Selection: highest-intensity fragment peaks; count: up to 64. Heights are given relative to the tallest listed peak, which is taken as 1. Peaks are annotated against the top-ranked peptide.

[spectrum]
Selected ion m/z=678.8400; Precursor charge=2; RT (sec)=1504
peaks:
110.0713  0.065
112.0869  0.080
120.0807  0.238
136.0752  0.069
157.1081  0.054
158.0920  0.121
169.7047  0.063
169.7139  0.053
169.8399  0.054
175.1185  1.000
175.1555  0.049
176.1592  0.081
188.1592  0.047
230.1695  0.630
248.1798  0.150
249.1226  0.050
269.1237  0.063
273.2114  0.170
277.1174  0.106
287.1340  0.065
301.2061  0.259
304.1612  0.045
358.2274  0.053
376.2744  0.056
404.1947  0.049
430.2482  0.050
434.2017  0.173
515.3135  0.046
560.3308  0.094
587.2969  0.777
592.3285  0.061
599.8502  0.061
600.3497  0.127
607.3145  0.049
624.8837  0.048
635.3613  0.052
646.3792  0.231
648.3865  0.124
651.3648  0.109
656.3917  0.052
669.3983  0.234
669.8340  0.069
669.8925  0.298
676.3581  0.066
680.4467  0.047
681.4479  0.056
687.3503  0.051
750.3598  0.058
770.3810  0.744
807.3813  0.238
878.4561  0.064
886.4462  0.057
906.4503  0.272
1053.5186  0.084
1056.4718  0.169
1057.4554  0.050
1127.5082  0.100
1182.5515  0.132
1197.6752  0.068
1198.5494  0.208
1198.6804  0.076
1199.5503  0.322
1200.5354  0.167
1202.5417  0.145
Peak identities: 175.12 [y1], 304.16 [y2], 607.31 [y5], 770.38 [y6], 1056.47 [y10], 301.21 [b1], 358.23 [b2], 587.30 [b5], 750.36 [b6], 807.38 [b7], 906.45 [b8], 1053.52 [b9], 1182.55 [b10], 157.11 [y1-H2O], 158.09 [y1-NH3], 287.13 [y2-NH3], 434.20 [y3-NH3], 273.21 [a1], 878.46 [a8], 669.83 [p-H2O++], 249.12 [int FE-CO], 277.12 [int FE], 112.09 [imm. R-NH3], 120.08 [imm. F], 136.08 [imm. Y], 230.17 [intact tag]
Best candidate: [+229.1629]-AGGGDYGVFER, probability 0.99
PTMs: a TMT 6/10/11-plex tag on the N-terminus
Elemental formula: C57[13C]4H90N15[15N]O19
Calculated monoisotopic mass: 1355.6673 Da
Intensity explained: 61%
Backbone bonds with an ion: 8 of 10
Precursor neutral mass: 1355.665 Da
Peptide ends: one end was not made by the enzyme

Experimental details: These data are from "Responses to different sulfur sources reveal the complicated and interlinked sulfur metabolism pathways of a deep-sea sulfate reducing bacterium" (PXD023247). Organism(s): Oceanidesulfovibrio marinus. The sample: run type: fraction series; strain: CS1; material: cells. The protease used was trypsin. Instrument: Q Exactive Plus (fragmentation by HCD).